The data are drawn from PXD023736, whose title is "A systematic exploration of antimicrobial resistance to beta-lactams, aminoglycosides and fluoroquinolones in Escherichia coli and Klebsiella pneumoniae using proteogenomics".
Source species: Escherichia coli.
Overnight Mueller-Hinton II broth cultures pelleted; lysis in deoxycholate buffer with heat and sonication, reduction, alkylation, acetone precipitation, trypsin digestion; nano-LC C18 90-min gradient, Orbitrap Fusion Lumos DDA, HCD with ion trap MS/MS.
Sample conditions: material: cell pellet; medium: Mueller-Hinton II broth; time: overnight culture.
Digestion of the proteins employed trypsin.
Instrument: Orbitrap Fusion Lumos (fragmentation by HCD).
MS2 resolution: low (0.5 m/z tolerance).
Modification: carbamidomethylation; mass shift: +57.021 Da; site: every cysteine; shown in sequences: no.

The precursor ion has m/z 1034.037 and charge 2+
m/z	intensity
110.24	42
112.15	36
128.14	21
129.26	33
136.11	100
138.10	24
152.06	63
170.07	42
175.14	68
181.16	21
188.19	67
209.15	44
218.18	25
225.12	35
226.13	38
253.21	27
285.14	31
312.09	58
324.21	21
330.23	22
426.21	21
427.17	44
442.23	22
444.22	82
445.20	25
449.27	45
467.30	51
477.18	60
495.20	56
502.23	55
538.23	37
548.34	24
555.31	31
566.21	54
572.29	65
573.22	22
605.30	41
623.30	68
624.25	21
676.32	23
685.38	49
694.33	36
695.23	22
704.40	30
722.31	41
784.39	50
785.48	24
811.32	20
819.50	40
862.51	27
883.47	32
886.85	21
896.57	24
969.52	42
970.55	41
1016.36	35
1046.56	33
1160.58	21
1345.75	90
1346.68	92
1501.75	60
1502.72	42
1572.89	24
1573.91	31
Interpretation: ELDHAGVGQNYVVIQPTAR [0.99]
Modified residues: none
Calculated monoisotopic mass: 2066.0545 Da
Intensity explained: 58%
Bond coverage: 13 of 18
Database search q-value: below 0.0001
Interpreted peaks: imm. Y (136.11), y12 M+1 (1346.68), y12 (1345.75), y4 (444.22), b6 (623.30), y1 (175.14), y5 (572.29), b4-H2O (477.18), y14 (1501.75), b4 (495.20), b5 (566.21), y7 (784.39), y6 (685.38), imm. H (110.24), y18^2 (969.52), y14 M+1 (1502.72), b7 (722.31), b6-H2O (605.30), a5 (538.23), a7 (694.33), b2-H2O (225.12), y9 (1046.56), y8 (883.47), b7-H2O (704.40), y4 M+1 (445.20), y15 (1572.89), b5-H2O (548.34), y7 M+1 (785.48), a3 or y3-NH3 (330.23), y5 M+1 (573.22), b6 M+1 (624.25), y4-H2O (426.21), y10 (1160.58)